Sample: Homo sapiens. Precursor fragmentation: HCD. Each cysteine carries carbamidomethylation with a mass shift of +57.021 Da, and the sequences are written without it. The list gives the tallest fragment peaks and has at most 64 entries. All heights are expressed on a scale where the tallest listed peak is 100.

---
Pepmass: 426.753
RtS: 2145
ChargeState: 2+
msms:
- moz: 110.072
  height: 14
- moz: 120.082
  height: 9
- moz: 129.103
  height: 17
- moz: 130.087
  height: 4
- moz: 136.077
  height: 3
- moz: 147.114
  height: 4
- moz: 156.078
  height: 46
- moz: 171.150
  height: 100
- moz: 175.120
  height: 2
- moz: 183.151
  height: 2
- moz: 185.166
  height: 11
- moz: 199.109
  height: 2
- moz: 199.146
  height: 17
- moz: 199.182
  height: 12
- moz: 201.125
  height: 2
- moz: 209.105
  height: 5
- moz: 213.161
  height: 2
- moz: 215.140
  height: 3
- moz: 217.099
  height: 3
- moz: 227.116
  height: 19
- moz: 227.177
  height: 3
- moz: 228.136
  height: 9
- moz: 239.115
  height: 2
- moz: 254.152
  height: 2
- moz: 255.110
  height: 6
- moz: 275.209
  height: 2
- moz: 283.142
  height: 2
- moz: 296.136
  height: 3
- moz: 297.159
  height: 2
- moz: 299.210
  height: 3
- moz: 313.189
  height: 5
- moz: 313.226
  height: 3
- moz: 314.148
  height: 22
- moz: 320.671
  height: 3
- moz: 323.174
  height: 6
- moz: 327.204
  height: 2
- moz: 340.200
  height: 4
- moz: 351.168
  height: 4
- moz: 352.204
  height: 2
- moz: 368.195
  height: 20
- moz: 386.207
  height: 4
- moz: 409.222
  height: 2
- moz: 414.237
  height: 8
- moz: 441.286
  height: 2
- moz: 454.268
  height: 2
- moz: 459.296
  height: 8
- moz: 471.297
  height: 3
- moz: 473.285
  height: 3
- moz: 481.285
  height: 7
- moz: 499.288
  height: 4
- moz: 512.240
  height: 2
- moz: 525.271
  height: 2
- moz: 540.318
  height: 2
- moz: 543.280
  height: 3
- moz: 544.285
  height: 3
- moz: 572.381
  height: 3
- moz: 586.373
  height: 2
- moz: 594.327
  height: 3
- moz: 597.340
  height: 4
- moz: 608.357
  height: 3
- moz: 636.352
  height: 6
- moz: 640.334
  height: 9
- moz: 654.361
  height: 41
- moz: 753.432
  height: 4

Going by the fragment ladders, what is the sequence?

The precursor's neutral mass is 851.491 Da, given m/z 426.753 and charge 2+.

y series read C-terminus first; origin at water plus a proton (19.018):
y1 156.078: +137.060 = H
y2 227.116: +71.038 = A
y3 314.148: +87.032 = S
y5 540.318: +226.170 = a gap consistent with L/I + L/I
y6 597.340: +57.022 = G
y7 654.361: +57.021 = G
y8 753.432: +99.071 = V
Remainder from the last y ion to MH+: 99.07 = V

b series, read from the N-terminus, starting from a proton (1.007):
b2 199.146: +198.139 = a gap consistent with V + V
b? 313.189: +114.043 = a gap consistent with N, or G + G

So far the sequence reads VVGG(226.170 Da)SAH, with masses in place of the unread parts.

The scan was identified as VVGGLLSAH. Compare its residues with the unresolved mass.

The gap of 226.170 is LL, calculated 226.168.
The whole peptide comes to 851.487 Da, against 851.491 measured.

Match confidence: near certain, 99%
Ions assigned:
ion	m/z
a2	171.150
y1	156.078
y7	654.361
y3	314.148
y2	227.116
b2	199.146
Imm-H	110.072
int LL-CO	199.182
int GGL	228.136
y7-H2O	636.352
y2-H2O	209.105
b4	313.189
y8	753.432
y6	597.340
int LL	227.177
y3-H2O	296.136
y4-H2O	409.222
int VGGL	327.204
y5	540.318
int LS	201.125